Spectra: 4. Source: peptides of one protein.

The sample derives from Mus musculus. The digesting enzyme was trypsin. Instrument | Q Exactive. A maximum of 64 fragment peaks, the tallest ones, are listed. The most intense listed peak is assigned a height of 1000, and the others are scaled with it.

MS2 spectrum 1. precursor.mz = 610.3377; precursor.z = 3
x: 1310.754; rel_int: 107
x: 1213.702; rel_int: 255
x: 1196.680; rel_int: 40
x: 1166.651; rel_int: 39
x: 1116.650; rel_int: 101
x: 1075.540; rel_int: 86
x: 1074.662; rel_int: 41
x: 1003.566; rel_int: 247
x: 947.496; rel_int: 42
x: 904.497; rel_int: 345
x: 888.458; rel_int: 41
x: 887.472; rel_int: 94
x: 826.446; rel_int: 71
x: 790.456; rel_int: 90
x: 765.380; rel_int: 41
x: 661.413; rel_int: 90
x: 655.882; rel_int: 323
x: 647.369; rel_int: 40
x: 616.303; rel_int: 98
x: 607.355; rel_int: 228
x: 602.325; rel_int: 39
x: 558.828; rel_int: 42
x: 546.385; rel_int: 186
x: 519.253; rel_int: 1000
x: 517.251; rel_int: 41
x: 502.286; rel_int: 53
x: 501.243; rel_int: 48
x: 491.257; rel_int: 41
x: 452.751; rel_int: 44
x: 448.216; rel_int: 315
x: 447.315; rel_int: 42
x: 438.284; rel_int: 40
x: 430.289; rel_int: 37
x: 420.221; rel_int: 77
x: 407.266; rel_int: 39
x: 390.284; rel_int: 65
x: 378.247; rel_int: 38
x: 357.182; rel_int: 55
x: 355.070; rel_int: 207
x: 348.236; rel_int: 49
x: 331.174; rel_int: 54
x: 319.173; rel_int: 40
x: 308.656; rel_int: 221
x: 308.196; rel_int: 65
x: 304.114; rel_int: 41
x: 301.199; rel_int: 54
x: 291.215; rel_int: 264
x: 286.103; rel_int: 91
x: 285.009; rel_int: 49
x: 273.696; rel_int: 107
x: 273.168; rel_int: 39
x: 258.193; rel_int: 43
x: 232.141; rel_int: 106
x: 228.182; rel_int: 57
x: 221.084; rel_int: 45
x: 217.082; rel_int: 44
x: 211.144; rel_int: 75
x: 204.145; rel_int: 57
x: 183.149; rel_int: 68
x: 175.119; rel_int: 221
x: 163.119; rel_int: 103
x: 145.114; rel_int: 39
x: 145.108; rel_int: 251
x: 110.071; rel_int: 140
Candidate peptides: {"[iTRAQ4plex]-SSEAPPLVNEDVK[iTRAQ4plex]R": "confident"}
Matched peaks:
intact tag	145.11
y1	175.12
int. PL-28	183.15
a1	204.15
int. PL	211.14
int. SE	217.08
b1	232.14
y3^2	273.70
int. PPL	308.20
b2	319.17
int. PPLV	407.27
a3	420.22
y2-17	430.29
y2	447.32
b3	448.22
y6^2	452.75
a4	491.26
b4-18	501.24
y7^2	502.29
b4	519.25
y3	546.39
y8^2	558.83
y9^2	607.36
b5	616.30
y10-17^2	647.37
y10^2	655.88
y4	661.41
y5	790.46
b7	826.45
y6-17	887.47
y6	904.50
y7	1003.57
y8	1116.65
y9-17	1196.68
y9	1213.70
y10	1310.75

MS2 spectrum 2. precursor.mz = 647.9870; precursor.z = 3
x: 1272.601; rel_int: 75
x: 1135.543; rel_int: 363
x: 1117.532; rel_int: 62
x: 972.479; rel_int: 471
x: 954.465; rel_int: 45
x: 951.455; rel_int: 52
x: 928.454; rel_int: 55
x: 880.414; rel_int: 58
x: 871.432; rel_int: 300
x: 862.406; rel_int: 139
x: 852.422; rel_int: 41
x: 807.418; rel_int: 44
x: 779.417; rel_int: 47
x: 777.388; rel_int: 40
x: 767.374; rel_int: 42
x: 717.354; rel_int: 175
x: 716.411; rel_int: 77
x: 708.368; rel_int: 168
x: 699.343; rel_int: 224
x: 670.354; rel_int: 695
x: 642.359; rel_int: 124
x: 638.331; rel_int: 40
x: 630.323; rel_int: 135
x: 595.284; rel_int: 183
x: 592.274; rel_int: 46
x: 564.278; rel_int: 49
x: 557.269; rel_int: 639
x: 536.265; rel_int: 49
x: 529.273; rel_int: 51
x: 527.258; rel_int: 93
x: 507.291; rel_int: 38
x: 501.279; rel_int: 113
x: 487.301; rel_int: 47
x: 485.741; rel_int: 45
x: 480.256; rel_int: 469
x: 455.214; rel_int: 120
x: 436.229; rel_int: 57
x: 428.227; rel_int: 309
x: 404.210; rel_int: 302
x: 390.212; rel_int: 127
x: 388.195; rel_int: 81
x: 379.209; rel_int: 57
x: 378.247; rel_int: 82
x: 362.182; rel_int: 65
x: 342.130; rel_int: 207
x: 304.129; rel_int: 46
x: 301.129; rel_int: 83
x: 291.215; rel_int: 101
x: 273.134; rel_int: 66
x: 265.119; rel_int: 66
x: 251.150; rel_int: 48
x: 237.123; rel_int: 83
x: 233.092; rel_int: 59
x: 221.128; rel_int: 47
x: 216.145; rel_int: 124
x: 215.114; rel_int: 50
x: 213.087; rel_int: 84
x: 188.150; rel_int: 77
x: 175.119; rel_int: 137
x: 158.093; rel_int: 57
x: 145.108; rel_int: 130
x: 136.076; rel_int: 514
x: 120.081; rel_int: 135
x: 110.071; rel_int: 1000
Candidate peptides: {"[iTRAQ4plex]-APDELHYTYLDTFGR": "confident"}
Matched peaks:
Imm-H	110.07
Imm-F	120.08
Imm-Y	136.08
intact tag	145.11
y1-17	158.09
y1	175.12
a1	188.15
int. PD	213.09
y2-17	215.11
b1	216.15
int. YT-28	237.12
int. LH	251.15
int. YT	265.12
int. HY-28	273.13
int. HY	301.13
int. PDE	342.13
y3-17	362.18
y3	379.21
b6^2	404.21
b3	428.23
int. PDEL	455.21
y4	480.26
b7^2	485.74
b8-18^2	527.26
a4	529.27
b8^2	536.27
b4	557.27
int. PDELH	592.27
y5	595.28
a5	642.36
b5	670.35
y6	708.37
a6	779.42
b6	807.42
y7	871.43
y8-18	954.47
y8	972.48
y9-18	1117.53
y9	1135.54
y10	1272.60

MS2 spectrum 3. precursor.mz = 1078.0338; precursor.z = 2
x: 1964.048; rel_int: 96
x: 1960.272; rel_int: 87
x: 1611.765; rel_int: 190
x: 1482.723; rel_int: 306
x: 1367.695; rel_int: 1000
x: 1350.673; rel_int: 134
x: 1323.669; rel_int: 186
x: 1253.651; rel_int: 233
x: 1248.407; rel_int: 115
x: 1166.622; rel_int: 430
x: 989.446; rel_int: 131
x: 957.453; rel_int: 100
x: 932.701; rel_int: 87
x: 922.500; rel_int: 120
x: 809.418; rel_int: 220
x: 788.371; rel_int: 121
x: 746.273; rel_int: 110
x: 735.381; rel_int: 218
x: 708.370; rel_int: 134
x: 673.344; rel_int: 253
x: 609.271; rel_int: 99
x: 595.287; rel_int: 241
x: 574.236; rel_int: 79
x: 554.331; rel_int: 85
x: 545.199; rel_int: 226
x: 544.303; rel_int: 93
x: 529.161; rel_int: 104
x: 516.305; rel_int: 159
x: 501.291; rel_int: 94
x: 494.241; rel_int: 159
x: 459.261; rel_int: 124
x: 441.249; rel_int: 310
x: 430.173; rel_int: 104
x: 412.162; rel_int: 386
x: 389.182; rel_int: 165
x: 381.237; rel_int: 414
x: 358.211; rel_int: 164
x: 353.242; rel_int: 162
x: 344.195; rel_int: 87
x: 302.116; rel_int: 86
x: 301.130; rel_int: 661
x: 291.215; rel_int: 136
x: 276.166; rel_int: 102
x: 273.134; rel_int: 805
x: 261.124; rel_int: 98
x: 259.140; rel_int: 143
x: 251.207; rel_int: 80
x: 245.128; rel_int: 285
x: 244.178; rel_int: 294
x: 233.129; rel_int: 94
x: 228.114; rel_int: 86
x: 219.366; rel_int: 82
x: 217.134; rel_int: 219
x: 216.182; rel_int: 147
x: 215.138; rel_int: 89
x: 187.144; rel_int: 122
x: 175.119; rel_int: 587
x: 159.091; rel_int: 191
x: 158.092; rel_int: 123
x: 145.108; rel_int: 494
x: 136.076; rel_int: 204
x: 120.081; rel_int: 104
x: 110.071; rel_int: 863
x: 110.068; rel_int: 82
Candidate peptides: {"[iTRAQ4plex]-VHYEN[Deamidated]NSPFLTITSMTR": "confident"}
Matched peaks:
Imm-H	110.07
Imm-F	120.08
Imm-Y	136.08
intact tag	145.11
y1-17	158.09
y1	175.12
int. LT-28	187.14
int. LT	215.14
a1	216.18
int. PF-28	217.13
b1	244.18
int. PF	245.13
y2-17	259.14
int. HY-28	273.13
y2	276.17
int. HY	301.13
a2	353.24
int. PFL	358.21
b2	381.24
int. HYE-18	412.16
int. HYE	430.17
int. PFLT	459.26
y4	494.24
a3	516.31
b3	544.30
int. HYEN[Deamidated]	545.20
y5	595.29
b4	673.34
y6	708.37
b5	788.37
y7	809.42
y8	922.50
b7	989.45
y10	1166.62
y11	1253.65
y12-17	1350.67
y12	1367.70
y13	1482.72
y14	1611.77

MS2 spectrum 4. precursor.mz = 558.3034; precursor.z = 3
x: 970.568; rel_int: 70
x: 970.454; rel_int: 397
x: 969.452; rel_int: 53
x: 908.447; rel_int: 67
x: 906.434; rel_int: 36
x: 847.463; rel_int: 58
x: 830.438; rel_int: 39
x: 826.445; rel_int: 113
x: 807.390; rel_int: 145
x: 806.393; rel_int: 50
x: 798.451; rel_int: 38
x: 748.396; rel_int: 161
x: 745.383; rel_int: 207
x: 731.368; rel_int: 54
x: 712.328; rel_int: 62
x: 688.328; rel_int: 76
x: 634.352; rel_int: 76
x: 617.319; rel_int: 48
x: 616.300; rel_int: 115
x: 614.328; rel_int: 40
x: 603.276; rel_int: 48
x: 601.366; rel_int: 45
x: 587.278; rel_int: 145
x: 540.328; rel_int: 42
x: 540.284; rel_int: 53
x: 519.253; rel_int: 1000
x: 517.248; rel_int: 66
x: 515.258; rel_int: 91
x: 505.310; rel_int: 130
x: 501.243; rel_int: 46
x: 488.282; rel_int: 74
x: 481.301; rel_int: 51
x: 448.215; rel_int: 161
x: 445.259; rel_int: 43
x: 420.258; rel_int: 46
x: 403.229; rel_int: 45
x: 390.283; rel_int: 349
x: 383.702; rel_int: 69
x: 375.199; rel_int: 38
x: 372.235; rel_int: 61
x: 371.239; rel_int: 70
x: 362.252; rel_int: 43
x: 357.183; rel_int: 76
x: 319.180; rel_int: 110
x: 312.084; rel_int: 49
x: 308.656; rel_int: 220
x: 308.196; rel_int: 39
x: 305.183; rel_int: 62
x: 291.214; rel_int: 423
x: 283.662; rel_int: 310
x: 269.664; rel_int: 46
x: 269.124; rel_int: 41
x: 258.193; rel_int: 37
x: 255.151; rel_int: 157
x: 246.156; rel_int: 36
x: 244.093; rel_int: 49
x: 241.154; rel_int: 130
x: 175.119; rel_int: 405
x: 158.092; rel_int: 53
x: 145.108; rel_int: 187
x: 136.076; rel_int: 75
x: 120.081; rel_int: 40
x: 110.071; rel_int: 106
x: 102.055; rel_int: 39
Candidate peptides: {"[iTRAQ4plex]-SSEAPPLVNEDVK[iTRAQ4plex]": "confident"}
Matched peaks:
Imm-E	102.06
intact tag	145.11
y1	291.21
int. PPL	308.20
y2	390.28
b3	448.22
y3-17	488.28
b4-18	501.24
y3	505.31
b4	519.25
b5	616.30
y4	634.35
y5-17	731.37
y5	748.40
a7	798.45
b7	826.45
y6-17	830.44
y6	847.46

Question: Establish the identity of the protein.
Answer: Dolichyl-diphosphooligosaccharide--protein glycosyltransferase subunit 1 (Rpn1, Q91YQ5).

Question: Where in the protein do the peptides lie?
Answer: SSEAPPLVNEDVK (26-38), SSEAPPLVNEDVKR (26-39), VHYENNSPFLTITSMTR (217-233), APDELHYTYLDTFGR (393-407).

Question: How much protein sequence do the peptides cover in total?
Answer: The sequence coverage is 46 of 608 residues, equal to 8%.